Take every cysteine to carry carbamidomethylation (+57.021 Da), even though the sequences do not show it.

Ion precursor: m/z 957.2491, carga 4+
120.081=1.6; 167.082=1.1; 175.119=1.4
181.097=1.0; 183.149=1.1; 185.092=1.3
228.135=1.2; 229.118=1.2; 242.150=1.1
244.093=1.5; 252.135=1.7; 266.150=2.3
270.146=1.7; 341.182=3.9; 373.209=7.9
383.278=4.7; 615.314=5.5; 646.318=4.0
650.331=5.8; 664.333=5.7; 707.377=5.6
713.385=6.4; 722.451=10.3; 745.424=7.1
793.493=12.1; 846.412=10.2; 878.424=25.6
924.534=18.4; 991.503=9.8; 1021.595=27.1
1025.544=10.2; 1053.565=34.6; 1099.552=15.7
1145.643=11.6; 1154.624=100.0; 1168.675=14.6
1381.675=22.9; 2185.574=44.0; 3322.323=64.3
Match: RLLPLEAMETPEFLQLQNEISSSLSTGQPTAAPSVA
Reliability: 60%
Ion assignments:
m/z 120.081: immonium F
m/z 252.135: internal PTA-H2O
m/z 270.146: internal PTA
m/z 341.182: internal PTAA
m/z 373.209: y4
m/z 383.278: b3
m/z 615.314: internal PEFLQ
m/z 713.385: y8
m/z 722.451: b6
m/z 793.493: b7
m/z 924.534: b8
m/z 1053.565: b9
m/z 1154.624: b10

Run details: Species listed for the study: Homo sapiens and Toxoplasma gondii RH. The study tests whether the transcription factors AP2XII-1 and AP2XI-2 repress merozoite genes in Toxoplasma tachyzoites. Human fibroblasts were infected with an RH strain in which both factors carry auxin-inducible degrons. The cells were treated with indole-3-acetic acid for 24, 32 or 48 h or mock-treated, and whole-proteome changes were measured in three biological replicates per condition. Experimental condition: strain: RH AP2XII-1 mAID / AP2XI-2 mAID; material: infected human foreskin fibroblast cells; genotype: AP2XII-1 and AP2XI-2 conditional double knockdown (auxin-inducible degron); treatment: indole-3-acetic acid (AP2 depletion); time: 48 h; medium: DMEM with 10% fetal bovine serum. Protein cleavage by trypsin. Source instrument: Q Exactive HF.